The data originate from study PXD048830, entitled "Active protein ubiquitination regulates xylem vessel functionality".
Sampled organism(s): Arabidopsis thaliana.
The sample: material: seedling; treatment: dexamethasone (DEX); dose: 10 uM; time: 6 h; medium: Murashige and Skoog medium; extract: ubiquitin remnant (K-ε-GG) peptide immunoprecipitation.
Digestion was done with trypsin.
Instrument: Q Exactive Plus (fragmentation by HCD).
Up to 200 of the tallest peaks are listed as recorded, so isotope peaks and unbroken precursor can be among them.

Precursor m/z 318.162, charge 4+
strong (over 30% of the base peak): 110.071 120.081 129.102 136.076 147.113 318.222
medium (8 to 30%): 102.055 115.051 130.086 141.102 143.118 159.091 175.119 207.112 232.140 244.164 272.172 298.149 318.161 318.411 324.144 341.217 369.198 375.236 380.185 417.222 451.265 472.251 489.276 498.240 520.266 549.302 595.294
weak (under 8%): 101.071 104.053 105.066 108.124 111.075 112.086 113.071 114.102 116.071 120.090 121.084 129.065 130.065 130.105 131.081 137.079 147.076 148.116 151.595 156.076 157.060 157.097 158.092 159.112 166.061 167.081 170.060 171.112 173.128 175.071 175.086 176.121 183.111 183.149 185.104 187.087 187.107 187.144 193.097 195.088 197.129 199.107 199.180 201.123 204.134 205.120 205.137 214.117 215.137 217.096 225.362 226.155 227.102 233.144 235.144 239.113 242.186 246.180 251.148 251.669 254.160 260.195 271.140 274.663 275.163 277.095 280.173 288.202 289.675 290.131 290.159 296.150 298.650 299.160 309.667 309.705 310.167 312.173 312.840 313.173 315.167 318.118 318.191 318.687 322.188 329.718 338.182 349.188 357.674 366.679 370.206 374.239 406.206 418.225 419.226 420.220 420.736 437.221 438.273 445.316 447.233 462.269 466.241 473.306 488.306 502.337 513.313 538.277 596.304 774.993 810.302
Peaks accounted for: 175.12 = y1 +R, 232.14 = y2 +G, 369.20 = y3 +H, 185.10 = y3++, 498.24 = y4 +E, 595.29 = y5 +P, 298.15 = y5++, 366.68 = y6++ +H, 324.14 = b2 +HW, 538.28 = b4 +LT, 158.09 = y1-NH3, 357.67 = y6-H2O++, 520.27 = b4-H2O, 296.15 = a2, 318.16 = parent++++, 102.06 = Imm-E, 110.07 = Imm-H, 112.09 = Imm-R-NH3, 159.09 = Imm-W, 111.08 = Imm-H iso1, 176.12 = y1 iso1, 233.14 = y2 iso1, 298.65 = y5++ iso1, 318.41 = parent++++ iso1
Putative peptide: HWLTHPEHGR (prob. 99%)
Mods: none
Molecular formula: C57H80N20O14
Cleavages seen: 7 of 9
Measured neutral mass: 1268.619 Da
Order taken from the database: H1-W2, L3-T4